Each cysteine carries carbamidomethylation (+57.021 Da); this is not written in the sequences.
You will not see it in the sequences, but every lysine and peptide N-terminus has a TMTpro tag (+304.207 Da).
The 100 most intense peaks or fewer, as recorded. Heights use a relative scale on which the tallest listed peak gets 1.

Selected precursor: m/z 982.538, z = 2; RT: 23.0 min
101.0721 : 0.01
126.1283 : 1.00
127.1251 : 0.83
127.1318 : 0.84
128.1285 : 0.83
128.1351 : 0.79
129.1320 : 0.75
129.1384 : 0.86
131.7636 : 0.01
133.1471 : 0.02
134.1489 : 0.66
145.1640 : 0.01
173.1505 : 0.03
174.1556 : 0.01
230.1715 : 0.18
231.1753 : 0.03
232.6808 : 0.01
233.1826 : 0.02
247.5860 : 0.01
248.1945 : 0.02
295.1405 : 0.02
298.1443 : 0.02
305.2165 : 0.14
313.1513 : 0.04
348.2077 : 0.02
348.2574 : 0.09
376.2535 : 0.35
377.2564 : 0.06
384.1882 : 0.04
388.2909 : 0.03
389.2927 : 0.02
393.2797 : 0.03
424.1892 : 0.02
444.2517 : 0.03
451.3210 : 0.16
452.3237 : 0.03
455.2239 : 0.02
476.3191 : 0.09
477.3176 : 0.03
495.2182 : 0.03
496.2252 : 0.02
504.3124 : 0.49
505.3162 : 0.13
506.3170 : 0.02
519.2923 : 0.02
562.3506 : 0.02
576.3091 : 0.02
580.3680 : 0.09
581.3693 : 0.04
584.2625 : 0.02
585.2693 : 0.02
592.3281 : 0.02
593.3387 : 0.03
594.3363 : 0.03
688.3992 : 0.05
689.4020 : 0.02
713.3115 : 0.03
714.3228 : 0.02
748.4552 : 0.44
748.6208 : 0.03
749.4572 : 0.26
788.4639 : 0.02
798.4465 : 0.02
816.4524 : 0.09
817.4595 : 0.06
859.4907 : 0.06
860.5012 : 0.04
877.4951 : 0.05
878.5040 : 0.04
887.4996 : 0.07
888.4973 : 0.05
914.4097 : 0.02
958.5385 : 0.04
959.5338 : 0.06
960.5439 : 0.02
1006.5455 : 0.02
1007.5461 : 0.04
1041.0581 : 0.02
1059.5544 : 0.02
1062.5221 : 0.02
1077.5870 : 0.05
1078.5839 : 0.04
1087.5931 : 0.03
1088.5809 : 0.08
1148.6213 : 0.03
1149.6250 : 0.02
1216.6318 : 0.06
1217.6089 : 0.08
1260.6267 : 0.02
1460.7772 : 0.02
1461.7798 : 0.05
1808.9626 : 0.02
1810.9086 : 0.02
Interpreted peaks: y(1) +K = 451.3210, y(2) +E = 580.3680, y(4) +PA = 748.4552, y(5) +E = 877.4951, y(6) +E = 1006.5455, y(7) +A = 1077.5870, y(8) +A = 1148.6213, y(11) +PSQ = 1460.7772, b(1) +A = 376.2535, b(2) +Q = 504.3124, b(4) +PS = 688.3992, b(5) +Q = 816.4524, b(6) +A = 887.4996, b(7) +A = 958.5385, b(8) +E = 1087.5931, b(9) +E = 1216.6318, y(2)-18 = 562.3506, y(5)-18 = 859.4907, y(7)-18 = 1059.5544, b(5)-18 = 798.4465, a(1) = 348.2574, a(2) = 476.3191, a(5) = 788.4639, int QPS-18 = 295.1405, int EPA = 298.1443, int QPS = 313.1513, int PSQA = 384.1882, immonium Q = 101.0721, cleaved tag = 305.2165, reporter ion = 126.1283, reporter ion = 127.1251, reporter ion = 127.1318, reporter ion = 128.1285, reporter ion = 128.1351, reporter ion = 129.1320, reporter ion = 129.1384, reporter ion = 133.1471, reporter ion = 134.1489, b(1) iso1 = 377.2564, y(1) iso1 = 452.3237, b(2) iso1 = 505.3162, b(2) iso2 = 506.3170, y(2) iso1 = 581.3693, b(4) iso1 = 689.4020, y(4) iso1 = 749.4572, b(5) iso1 = 817.4595, y(5)-18 iso1 = 860.5012, y(5) iso1 = 878.5040, b(6) iso1 = 888.4973, y(7) iso1 = 1078.5839, y(8) iso1 = 1149.6250
Peptide candidates:
* AQPSQAAEEPAEK (confidence 0.99)
Molecular formula: C72[13C]14H140N18[15N]4O29; Calculated monoisotopic mass: 1963.0508 Da; Explained intensity: 89%; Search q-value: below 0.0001; Taxon: Mus musculus

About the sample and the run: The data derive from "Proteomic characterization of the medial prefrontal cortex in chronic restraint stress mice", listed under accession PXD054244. The analysed material came from Mus musculus. Experimental condition: material: medial prefrontal cortex. The peptides come from proteins digested with trypsin. Which instrument? Orbitrap Fusion Lumos.